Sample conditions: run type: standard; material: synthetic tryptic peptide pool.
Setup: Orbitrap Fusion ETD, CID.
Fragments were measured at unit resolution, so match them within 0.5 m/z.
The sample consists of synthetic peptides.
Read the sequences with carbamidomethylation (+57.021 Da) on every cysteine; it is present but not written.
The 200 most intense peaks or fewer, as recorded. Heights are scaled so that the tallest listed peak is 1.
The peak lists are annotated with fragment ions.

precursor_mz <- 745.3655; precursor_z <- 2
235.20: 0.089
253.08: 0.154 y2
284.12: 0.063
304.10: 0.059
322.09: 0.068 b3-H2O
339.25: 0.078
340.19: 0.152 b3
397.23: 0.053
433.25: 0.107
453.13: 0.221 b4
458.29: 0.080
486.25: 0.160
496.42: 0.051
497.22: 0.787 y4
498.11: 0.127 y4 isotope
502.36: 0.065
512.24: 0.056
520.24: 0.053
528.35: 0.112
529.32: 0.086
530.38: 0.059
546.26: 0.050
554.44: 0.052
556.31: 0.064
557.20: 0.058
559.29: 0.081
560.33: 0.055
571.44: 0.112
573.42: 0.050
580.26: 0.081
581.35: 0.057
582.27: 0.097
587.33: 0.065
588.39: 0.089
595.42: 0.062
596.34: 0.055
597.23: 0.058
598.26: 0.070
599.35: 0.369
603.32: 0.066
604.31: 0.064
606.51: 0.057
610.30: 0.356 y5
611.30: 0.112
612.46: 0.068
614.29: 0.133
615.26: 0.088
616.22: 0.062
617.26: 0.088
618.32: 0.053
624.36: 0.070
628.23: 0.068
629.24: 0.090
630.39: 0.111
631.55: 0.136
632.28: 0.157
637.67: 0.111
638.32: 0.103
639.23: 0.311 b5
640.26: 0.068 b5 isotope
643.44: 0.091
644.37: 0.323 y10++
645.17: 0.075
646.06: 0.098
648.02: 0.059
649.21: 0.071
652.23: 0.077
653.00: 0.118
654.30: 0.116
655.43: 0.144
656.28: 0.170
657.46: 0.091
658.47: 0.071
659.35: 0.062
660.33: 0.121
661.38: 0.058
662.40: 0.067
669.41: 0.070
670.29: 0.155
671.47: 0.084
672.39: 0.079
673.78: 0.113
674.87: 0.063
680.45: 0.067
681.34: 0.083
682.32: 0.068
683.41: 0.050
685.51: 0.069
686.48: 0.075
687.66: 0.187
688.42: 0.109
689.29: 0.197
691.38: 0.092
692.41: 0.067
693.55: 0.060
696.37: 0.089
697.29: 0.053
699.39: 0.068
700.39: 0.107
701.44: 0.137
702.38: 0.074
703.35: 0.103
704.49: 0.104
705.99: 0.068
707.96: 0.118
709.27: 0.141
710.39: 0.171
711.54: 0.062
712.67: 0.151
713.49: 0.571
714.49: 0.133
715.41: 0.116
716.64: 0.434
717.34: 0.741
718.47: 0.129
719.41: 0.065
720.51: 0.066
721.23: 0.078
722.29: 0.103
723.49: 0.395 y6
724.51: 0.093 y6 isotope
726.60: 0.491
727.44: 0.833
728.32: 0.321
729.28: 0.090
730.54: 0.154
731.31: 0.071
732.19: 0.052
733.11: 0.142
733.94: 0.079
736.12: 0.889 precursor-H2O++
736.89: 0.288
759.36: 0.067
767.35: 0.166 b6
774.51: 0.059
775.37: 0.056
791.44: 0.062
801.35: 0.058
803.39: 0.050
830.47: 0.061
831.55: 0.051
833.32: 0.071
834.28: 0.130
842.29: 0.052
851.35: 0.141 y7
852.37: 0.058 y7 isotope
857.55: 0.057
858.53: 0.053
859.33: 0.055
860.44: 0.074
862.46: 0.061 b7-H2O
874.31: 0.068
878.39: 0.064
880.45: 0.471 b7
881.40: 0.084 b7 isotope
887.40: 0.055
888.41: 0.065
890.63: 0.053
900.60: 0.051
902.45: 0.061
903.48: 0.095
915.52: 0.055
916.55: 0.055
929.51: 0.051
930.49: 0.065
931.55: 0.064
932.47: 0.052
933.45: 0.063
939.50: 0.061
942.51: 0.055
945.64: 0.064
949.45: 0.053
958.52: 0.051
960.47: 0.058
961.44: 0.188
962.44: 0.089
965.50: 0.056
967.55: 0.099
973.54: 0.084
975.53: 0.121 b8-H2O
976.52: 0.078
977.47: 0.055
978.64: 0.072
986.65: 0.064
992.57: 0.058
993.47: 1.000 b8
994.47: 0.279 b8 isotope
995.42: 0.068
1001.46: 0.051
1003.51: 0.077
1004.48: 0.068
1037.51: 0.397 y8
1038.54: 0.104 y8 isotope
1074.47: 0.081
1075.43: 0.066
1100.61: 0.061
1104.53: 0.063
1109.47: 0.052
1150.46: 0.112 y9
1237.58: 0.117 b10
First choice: DSHLWQLLPM[+15.9949]PH (prob. 99%)
Mods: oxidation on M10
Chemical formula: C68H100N18O18S
Theoretical neutral mass: 1488.7184 Da
Error: -1.3 ppm
Share of listed intensity explained: 29%
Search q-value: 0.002
Measured neutral mass: 1488.716 Da
Order taken from the database: D1-S2, P9-M10, P11-H12